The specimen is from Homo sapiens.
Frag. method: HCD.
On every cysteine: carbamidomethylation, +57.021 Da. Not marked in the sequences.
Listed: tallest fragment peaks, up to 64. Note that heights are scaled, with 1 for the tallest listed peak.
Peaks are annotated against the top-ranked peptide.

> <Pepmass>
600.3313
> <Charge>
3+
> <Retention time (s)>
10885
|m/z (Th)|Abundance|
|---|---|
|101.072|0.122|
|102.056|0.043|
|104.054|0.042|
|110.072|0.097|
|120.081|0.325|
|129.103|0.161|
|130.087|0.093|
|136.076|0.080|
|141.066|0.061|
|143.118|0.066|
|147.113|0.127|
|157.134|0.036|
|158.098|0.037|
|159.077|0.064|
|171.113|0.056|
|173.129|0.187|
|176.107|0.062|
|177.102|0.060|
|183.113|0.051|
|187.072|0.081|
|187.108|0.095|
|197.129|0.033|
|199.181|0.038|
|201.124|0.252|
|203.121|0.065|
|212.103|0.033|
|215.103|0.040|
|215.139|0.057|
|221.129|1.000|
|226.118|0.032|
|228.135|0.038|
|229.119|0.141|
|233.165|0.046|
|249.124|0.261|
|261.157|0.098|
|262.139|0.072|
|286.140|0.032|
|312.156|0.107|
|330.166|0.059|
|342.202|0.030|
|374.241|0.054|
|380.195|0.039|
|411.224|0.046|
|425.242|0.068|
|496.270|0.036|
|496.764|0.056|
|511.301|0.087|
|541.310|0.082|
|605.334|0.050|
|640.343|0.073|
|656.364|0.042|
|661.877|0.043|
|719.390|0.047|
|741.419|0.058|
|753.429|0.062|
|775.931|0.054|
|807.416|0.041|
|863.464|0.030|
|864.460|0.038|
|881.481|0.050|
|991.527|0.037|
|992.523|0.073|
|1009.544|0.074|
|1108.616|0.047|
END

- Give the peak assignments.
  147.113 (y1 +K), 261.157 (y2 +N), 374.241 (y3 +L), 511.301 (y4 +H), 640.343 (y5 +E), 753.429 (y6 +I), 881.481 (y7 +Q), 1009.544 (y8 +Q), 1108.616 (y9 +V), 605.334 (y10(2+) +T), 661.877 (y11(2+) +L), 719.390 (y12(2+) +D), 775.931 (y13(2+) +L), 249.124 (b2 +TF), 129.103 (y1-H2O), 130.087 (y1-NH3), 864.460 (y7-NH3), 991.527 (y8-H2O), 992.523 (y8-NH3), 496.270 (y8-H2O(2+)), 496.764 (y8-NH3(2+)), 221.129 (a2), 173.129 (TV-CO internal), 183.113 (TV-H2O internal), 197.129 (LT-H2O internal), 201.124 (TV internal), 215.139 (LT internal), 228.135 (VQ internal), 229.119 (LD internal), 312.156 (DLT-H2O internal), 330.166 (DLT internal), 342.202 (LDL internal), 380.195 (IEH internal), 101.072 (Q immonium), 102.056 (E immonium), 110.072 (H immonium), 120.081 (F immonium)

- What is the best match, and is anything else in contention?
  1) TFLDLTVQQIEHLNK [secure]

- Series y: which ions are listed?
  y1, y2, y3, y4, y5, y6, y7, y8, y9, y10, y11, y12 and y13.

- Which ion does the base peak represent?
  m/z 221.129 is assigned as a2, that is, the first 2 residues (TF), charge 1+, minus CO.

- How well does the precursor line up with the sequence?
  m/z (calc) = 600.3281; error = +5.3 ppm.